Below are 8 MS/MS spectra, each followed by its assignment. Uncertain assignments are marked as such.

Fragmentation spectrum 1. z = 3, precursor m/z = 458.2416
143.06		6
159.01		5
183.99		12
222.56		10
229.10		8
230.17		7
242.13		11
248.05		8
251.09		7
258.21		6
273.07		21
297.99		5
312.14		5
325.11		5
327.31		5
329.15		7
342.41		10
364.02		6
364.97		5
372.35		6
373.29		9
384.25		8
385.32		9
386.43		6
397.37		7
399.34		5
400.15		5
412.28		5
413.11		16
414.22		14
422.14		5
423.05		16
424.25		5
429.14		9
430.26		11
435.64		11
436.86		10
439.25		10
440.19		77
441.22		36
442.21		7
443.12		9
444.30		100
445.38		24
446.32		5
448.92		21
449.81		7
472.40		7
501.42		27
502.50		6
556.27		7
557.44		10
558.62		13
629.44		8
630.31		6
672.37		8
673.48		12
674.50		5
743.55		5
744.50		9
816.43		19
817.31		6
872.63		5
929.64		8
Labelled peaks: 444.30 [y4]; 557.44 [y5]; 743.55 [y6]; 372.35 [y6^2]; 872.63 [y7]; 558.62 [y9^2]; 258.21 [b2]; 373.29 [b3]; 816.43 [b6]; 929.64 [b7]; 159.01 [imm. W]; 445.38 [y4 M+1]; 817.31 [b6 M+1]
Putative IDs: {"[+57.0215]-AEDKEWIPVTK": "likely"}

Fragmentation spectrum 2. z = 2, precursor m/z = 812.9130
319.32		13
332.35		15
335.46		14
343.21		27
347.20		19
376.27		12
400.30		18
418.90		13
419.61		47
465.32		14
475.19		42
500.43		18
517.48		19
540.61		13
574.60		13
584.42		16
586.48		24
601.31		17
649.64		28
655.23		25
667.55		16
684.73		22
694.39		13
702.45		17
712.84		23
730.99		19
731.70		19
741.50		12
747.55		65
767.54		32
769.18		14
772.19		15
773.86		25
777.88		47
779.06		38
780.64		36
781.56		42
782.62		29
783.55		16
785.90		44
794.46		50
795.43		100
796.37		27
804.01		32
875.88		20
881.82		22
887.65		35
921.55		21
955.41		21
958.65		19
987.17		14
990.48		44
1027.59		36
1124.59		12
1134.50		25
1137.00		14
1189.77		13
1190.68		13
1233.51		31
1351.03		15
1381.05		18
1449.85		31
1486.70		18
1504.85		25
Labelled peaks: 747.55 [y6]; 1449.85 [b13]; 1233.51 [b11-H2O]
Putative IDs: {"ATAEDFNKVM[+15.9949]QVVR selected as M+1": "long shot"}

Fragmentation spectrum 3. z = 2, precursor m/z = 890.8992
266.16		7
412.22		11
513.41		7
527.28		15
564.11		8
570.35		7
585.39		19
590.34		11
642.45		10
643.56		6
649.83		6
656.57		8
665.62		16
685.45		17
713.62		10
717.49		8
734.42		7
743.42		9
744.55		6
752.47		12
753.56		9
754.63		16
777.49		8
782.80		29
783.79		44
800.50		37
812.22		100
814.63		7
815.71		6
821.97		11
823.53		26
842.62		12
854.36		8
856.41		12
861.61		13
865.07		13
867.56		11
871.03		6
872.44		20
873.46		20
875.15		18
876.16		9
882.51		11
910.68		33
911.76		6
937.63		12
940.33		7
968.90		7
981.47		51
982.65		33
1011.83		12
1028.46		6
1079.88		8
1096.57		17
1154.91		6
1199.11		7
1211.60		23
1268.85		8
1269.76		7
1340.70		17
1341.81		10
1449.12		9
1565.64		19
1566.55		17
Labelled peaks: 665.62 [y6]; 752.47 [y7]; 823.53 [y8]; 412.22 [y8^2]; 910.68 [y9]; 981.47 [y10]; 1096.57 [y11]; 1211.60 [y12]; 1340.70 [y13]; 783.79 [y15^2]; 570.35 [b5]; 685.45 [b6]; 800.50 [b7]; 734.42 [y7-H2O]; 911.76 [y9 M+1]; 982.65 [y10 M+1]; 1341.81 [y13 M+1]
Putative IDs: {"[+57.0215]-SAPKEDDASASTSQSSR": "likely"}

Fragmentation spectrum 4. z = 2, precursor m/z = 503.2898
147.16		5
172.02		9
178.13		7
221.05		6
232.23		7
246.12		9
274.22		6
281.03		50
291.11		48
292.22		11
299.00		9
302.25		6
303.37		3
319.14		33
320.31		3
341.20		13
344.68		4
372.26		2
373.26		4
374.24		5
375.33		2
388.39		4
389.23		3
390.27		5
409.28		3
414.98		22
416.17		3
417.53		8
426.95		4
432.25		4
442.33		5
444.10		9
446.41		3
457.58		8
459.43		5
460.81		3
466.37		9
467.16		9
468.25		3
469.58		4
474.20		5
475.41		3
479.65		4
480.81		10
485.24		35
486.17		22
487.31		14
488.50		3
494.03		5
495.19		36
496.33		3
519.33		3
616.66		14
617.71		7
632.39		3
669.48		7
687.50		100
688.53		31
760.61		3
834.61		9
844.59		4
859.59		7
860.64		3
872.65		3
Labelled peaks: 147.16 [y1]; 246.12 [y2]; 374.24 [y3]; 616.66 [y5]; 687.50 [y6]; 834.61 [y7]; 172.02 [b1]; 319.14 [b2]; 390.27 [b3]; 519.33 [b4]; 632.39 [b5]; 760.61 [b6]; 859.59 [b7]; 669.48 [y6-H2O]; 302.25 [b2-NH3]; 372.26 [b3-H2O]; 373.26 [b3-NH3]; 291.11 [a2]; 495.19 [p-NH3^2]; 617.71 [y5 M+1]; 688.53 [y6 M+1]; 860.64 [b7 M+1]
Putative IDs: {"[+57.0215]-NFAELKVK": "likely"}

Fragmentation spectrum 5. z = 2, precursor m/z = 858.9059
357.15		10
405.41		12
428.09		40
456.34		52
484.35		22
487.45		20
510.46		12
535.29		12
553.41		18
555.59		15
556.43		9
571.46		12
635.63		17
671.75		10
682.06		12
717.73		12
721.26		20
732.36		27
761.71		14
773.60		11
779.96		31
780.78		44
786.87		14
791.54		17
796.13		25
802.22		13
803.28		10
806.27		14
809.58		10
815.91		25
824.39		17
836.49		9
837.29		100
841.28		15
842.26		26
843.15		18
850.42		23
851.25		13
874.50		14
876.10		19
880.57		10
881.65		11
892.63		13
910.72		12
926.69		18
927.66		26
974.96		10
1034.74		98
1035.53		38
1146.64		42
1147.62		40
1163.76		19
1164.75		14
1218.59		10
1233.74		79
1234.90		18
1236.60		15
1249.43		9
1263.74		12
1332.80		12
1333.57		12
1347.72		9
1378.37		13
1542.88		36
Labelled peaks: 405.41 [y3]; 926.69 [y7]; 1146.64 [y9]; 1233.74 [y10]; 1332.80 [y11]; 779.96 [y13^2]; 484.35 [b4]; 571.46 [b5]; 791.54 [b7]; 892.63 [b8]; 1542.88 [b13]; 553.41 [b5-H2O]; 773.60 [b7-H2O]; 874.50 [b8-H2O]; 357.15 [a3]; 456.34 [a4]; 1234.90 [y10 M+1]
Putative IDs: {"[+57.0215]-TPEVSGYTYEKTER": "very likely"}

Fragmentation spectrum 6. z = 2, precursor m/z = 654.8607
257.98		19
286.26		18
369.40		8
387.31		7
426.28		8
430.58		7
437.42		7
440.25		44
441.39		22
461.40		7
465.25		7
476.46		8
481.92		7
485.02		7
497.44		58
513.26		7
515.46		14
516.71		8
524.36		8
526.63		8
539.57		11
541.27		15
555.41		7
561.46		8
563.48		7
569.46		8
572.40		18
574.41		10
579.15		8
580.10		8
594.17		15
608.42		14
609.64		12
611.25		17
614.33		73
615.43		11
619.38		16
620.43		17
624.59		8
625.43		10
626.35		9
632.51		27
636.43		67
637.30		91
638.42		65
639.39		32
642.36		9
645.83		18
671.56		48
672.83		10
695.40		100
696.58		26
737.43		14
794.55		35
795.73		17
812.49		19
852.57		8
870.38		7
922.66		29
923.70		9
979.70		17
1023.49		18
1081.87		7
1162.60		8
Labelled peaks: 440.25 [y4]; 541.27 [y5]; 737.43 [y7]; 922.66 [y9]; 1023.49 [y10]; 286.26 [b2]; 387.31 [b3]; 572.40 [b5]; 671.56 [b6]; 1162.60 [b11]; 524.36 [y5-NH3]; 620.43 [y6-H2O]; 426.28 [b4-H2O]; 555.41 [b5-NH3]; 852.57 [b8-NH3]; 645.83 [p-H2O^2]; 923.70 [y9 M+1]
Putative IDs: {"[+57.0215]-DLTGQVPTPPVK": "likely"}

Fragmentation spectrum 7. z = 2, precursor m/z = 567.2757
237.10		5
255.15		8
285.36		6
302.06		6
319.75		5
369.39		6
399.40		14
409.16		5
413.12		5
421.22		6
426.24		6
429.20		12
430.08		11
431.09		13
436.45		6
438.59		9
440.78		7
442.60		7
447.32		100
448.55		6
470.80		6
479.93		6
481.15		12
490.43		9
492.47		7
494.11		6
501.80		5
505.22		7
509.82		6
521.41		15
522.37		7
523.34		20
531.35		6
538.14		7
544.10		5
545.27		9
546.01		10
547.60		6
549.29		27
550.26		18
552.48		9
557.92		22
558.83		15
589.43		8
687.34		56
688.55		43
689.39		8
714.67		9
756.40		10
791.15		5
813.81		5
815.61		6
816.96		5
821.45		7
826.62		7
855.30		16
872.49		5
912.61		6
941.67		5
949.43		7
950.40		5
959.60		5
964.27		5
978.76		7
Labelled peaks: 447.32 [y4]; 687.34 [b6]; 959.60 [b9]; 429.20 [y4-H2O]; 545.27 [y5-NH3]; 399.40 [y7-H2O^2 or b7-H2O^2]; 855.30 [b8-NH3 or y8-NH3]
Putative IDs: {"[+57.0215]-FGGPRDQGSR": "long shot"}

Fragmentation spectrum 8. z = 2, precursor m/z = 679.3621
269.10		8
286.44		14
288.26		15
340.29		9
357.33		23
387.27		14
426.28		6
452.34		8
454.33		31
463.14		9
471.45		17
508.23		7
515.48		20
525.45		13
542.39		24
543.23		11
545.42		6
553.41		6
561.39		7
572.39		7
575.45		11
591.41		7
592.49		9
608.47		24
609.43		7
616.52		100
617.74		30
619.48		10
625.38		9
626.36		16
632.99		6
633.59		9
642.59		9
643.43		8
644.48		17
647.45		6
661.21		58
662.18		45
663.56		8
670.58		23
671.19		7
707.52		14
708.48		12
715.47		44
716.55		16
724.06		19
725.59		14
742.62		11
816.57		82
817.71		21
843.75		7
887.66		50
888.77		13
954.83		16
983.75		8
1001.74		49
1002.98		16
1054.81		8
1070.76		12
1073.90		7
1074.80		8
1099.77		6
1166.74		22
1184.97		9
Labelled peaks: 288.26 [y2]; 387.27 [y3]; 515.48 [y4]; 616.52 [y5]; 715.47 [y6]; 816.57 [y7]; 887.66 [y8]; 1001.74 [y9]; 357.33 [b4]; 471.45 [b5]; 542.39 [b6]; 742.62 [b8]; 1070.76 [b11]; 340.29 [b4-NH3]; 454.33 [b5-NH3]; 625.38 [b7-H2O]; 626.36 [b7-NH3]; 1166.74 [b12-NH3]; 670.58 [p-H2O^2]; 543.23 [b6 M+1]; 716.55 [y6 M+1]; 817.71 [y7 M+1]; 888.77 [y8 M+1]
Putative IDs: {"[+57.0215]-GGNANATVTQVLR": "toss-up"}

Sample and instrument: Species: Mus musculus. The study identifies proteins that co-purify with PDZD8 in mouse Neuro2A neuroblastoma cells. FLAG-PDZD8 complexes were immunopurified from cells stably expressing FLAG-PDZD8 or a control vector, separated by SDS-PAGE, and analysed by shotgun proteomics. Peptides found in the control were subtracted from those in the FLAG-PDZD8 sample. Protease used: trypsin. Mass spectrometer used: LTQ Orbitrap. Fragment tolerance: 0.5 m/z.